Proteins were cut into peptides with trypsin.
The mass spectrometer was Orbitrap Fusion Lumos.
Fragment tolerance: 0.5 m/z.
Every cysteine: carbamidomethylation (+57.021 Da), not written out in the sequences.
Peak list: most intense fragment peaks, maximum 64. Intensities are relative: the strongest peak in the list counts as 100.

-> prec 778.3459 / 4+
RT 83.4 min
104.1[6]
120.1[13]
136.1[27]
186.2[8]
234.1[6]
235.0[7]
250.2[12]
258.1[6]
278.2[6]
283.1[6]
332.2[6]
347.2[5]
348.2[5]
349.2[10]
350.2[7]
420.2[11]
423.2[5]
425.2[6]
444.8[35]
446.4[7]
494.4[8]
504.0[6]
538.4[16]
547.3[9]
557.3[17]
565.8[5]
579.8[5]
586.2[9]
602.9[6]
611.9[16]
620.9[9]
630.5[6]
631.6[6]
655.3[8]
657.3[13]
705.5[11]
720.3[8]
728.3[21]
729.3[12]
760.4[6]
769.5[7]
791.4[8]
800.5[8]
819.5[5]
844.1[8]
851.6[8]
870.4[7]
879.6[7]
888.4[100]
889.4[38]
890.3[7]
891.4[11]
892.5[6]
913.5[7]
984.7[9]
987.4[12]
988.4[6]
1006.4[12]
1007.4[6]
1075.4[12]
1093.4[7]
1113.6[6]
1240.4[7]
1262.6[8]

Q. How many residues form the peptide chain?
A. Residue count: 28.

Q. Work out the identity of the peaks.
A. 888.4 [y8], 889.4 [y8 M+1], 444.8 [y8^2], 136.1 [immonium Y], 728.3 [b7], 557.3 [y5], 538.4 [b10-H2O^2], 611.9 [b11-H2O^2], 120.1 [immonium F], 657.3 [b6], 1006.4 [b9], 987.4 [y9], 1075.4 [b10-H2O], 729.3 [b7 M+1], 705.5 [y13^2], 891.4 [b8], 420.2 [y4], 620.9 [b11^2], 547.3 [b10^2], 586.2 [b5], 720.3 [y6], 844.1 [y15^2], 791.4 [y7], 494.4 [y9^2], 1262.6 [y12], 446.4 [b8^2], 1240.4 [b11], 1093.4 [b10], 879.6 [y16^2], 1007.4 [b9 M+1], 892.5 [b8 M+1], 104.1 [immonium M], 234.1 [y2], 348.2 [b3]

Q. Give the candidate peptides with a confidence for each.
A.
#1 AFEHTAAYDSM[Oxidation]IANYFGSMVPAYHGESK, 99%